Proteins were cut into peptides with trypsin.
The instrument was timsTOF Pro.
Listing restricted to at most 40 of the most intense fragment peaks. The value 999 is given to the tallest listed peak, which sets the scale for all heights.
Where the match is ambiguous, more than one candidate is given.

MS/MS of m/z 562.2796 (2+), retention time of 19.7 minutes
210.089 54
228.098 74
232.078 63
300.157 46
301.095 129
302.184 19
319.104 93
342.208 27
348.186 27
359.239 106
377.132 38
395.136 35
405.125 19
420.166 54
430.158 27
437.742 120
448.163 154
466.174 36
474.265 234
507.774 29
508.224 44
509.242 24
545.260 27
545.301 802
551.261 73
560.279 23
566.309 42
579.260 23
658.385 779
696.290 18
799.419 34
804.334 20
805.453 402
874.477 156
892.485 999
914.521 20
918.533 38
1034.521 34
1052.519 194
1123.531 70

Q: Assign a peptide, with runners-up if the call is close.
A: AC[+57.0215]SFLADLAR, 0.99

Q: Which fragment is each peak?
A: 892.485 is y(8), 545.301 is y(5), 658.385 is y(6), 805.453 is y(7), 474.265 is y(4), 1052.519 is y(9), 874.477 is y(8)-H2O, 448.163 is b(4)-H2O, 301.095 is b(3)-H2O, 437.742 is y(8)-H2O 2+, 359.239 is y(3), 319.104 is b(3), 551.261 is a(5), 508.224 is int C[+57.0215]SFL, 466.174 is b(4), 395.136 is int C[+57.0215]SF, 342.208 is y(3)-NH3, 579.260 is b(5)

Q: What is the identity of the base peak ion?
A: m/z 892.485 represents y(8), namely the last 8 residues (SFLADLAR), charge 1+.

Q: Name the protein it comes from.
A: Small ribosomal subunit protein uS2 (rpsB, B2UPX6), residues 53 to 62.

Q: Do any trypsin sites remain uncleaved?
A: Zero.